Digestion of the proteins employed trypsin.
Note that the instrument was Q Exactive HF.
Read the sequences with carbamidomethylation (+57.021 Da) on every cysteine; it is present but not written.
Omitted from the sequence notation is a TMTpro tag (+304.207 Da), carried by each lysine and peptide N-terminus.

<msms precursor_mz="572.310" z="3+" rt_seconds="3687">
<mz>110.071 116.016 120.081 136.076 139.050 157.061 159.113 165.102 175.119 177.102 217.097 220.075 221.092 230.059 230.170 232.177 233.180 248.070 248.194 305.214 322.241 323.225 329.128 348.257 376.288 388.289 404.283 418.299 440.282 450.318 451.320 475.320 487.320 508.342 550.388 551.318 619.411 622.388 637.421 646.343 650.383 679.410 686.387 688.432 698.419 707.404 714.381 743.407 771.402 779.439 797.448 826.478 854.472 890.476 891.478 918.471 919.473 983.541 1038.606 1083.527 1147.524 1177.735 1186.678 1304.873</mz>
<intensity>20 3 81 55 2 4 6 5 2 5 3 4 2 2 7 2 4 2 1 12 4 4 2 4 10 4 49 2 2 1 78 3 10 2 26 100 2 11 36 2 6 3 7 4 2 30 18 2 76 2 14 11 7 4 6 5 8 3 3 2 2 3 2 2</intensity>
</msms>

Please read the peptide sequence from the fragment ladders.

The precursor has m/z 572.310 and charge 3+, which gives a neutral mass of 1713.908 Da.

The y ladder begins at 19.018 (water plus a proton) and is read from the C-terminus:
y1 451.320: +432.302 = K(+304.21)
y2 550.388: +99.068 = V
y3 637.421: +87.033 = S
y4 797.448: +160.027 = C(+57.02)
MH+ - last y ion: 917.47 = a stretch of undetermined residues

From the N-terminus, the b series, with one proton (1.007) as its origin:
b1 404.283: +403.276 = V with the terminal +304.21
b2 551.318: +147.035 = M(+15.99)
b3 714.381: +163.063 = Y
b4 771.402: +57.021 = G
b5 918.471: +147.069 = F

Result: VM[+15.9949]YGFCSVK, 1713.908 Da (calculated).

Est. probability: 99%
Annotation: b2 at 551.32, imm. F at 120.08, y1 at 451.32, b4 at 771.40, imm. Y at 136.08, b1 at 404.28, y3 at 637.42, b4-CH4SO at 707.40, y2 at 550.39, b3 at 714.38, y4 at 797.45, tag ion at 305.21, a1 at 376.29, b2-CH4SO at 487.32, b5-CH4SO at 854.47, a3 at 686.39, b3-CH4SO at 650.38, b5 at 918.47, a5 at 890.48, internal CS-CO at 220.08, y3-H2O at 619.41, internal CS at 248.07, internal YG at 221.09, internal CS-H2O at 230.06, y4-H2O at 779.44, b7-H2O at 1147.52, a4 at 743.41